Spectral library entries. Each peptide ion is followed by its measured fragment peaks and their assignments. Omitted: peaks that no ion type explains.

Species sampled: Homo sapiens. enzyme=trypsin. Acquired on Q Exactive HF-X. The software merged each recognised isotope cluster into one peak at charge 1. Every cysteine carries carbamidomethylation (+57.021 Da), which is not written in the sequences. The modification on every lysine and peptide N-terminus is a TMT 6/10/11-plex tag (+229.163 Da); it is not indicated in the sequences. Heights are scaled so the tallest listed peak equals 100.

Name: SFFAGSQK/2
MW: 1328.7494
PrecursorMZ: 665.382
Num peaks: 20
101.0708 6 imm(Q)
120.0807 20 imm(F)
230.1700 86 intact tag
289.2069 6 a1
317.2019 13 b1
376.2755 23 y1
436.2754 6 a2
464.2705 14 b2
504.3343 6 y2
583.3445 5 a3
591.3646 4 y3
611.3387 10 b3
648.3881 12 y4
656.3767 5 precursor-H2O++
682.3770 9 b4
719.4259 11 y5
826.4274 5 b6
866.4949 9 y6
1013.5626 7 y7
1329.7572 100 precursor
ID confidence: 0.99

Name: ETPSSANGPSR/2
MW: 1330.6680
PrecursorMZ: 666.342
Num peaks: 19
112.0869 1 imm(R-NH3)
158.0925 1 y1-NH3
175.1191 4 y1
230.1702 6 intact tag
331.2177 4 a1
342.1771 2 y3-NH3
359.2133 8 b1
399.1991 2 y4-NH3
416.2234 2 y4
432.2660 3 a2
460.2610 5 b2
513.2410 1 y5-NH3
657.3370 5 precursor-H2O++
731.3792 3 b5
802.4163 3 b6
872.4227 11 y9
916.4582 3 b7
973.4734 9 b8
1331.6770 100 precursor
ID confidence: 0.99

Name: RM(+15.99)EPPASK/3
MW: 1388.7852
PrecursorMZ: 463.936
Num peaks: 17
102.0549 7 imm(E)
112.0869 4 imm(R-NH3)
193.6394 15 b1++
230.1704 57 intact tag
376.2759 27 y1
386.2710 6 b1
516.2809 5 b2-NH3
534.3453 43 y3
598.3515 100 b3-CH4SO
631.3981 74 y4
634.3548 20 a3
645.3234 10 b3-NH3
662.3496 21 b3
695.4042 46 precursor++
728.4511 76 y5
792.4570 17 b5-CH4SO
1389.7968 30 precursor
ID confidence: 0.99